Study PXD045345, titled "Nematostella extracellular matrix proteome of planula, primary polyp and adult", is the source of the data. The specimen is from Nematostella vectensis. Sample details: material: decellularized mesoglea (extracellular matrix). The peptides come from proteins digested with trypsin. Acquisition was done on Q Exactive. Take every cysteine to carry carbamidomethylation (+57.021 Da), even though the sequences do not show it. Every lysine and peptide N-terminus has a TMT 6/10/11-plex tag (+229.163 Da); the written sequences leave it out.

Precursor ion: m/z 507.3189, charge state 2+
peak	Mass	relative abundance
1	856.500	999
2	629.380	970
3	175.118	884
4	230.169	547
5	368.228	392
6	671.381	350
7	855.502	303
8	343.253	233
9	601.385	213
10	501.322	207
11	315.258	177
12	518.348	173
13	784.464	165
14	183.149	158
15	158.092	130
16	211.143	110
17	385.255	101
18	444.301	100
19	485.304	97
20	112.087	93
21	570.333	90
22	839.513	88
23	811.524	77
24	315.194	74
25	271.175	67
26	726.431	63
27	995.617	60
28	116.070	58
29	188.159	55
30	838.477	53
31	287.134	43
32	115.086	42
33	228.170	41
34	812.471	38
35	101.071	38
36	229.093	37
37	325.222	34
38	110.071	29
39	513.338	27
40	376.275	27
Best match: ITGQPLR
Probability: 99%
PTMs: only the fixed ones
Calculated monoisotopic mass: 1012.6232 Da
Error: +0.0 ppm
Intensity explained: 69%
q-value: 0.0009
Explained peaks: 629.380 b4, 175.118 y1, 230.169 whole tag, 368.228 y3-NH3, 671.381 y6, 343.253 b1, 601.385 a4, 501.322 b3, 315.258 a1, 183.149 internal PL-CO, 158.092 y1-NH3, 211.143 internal PL, 385.255 y3, 444.301 b2, 112.087 imm(R-NH3), 570.333 y5, 839.513 b6, 811.524 a6, 271.175 y2-NH3, 726.431 b5, 287.134 internal TGQ, 101.071 imm(Q)